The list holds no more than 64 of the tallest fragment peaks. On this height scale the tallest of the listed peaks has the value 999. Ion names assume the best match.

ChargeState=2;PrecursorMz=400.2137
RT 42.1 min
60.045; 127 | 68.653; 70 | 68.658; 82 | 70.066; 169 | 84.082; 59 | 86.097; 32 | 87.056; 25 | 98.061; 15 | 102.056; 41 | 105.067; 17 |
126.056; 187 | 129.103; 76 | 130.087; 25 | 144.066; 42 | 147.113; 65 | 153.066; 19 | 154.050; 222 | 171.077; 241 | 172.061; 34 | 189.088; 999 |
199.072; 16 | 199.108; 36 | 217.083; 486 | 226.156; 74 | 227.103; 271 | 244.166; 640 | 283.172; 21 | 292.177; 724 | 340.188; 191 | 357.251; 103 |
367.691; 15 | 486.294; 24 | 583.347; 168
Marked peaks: y1+ (147.113); y2+ (244.166); y5+ (583.347); y5++ (292.177); b2+ (217.083); y1-H2O+ (129.103); y1-NH3+ (130.087); y2-H2O+ (226.156); y5-H2O++ (283.172); b2-H2O+ (199.072); a1+ (60.045); a2+ (189.088); internal-PE-CO (199.108); internal-PE (227.103); internal-ELP (340.188); immonium P (70.066); immonium K-NH3 (84.082); immonium L/I (86.097); immonium E (102.056)
Shortlist:
- SELPEPK, fair
Precursor neutral mass: 798.413 Da

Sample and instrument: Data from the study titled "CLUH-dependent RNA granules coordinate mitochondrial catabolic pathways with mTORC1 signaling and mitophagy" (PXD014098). Sample organism: Mus musculus. Recorded for this sample: material: primary hepatocytes; genotype: liver-specific Cluh knockout. Proteins were cut into peptides with trypsin. Acquisition details: instrument Q Exactive, fragmentation HCD.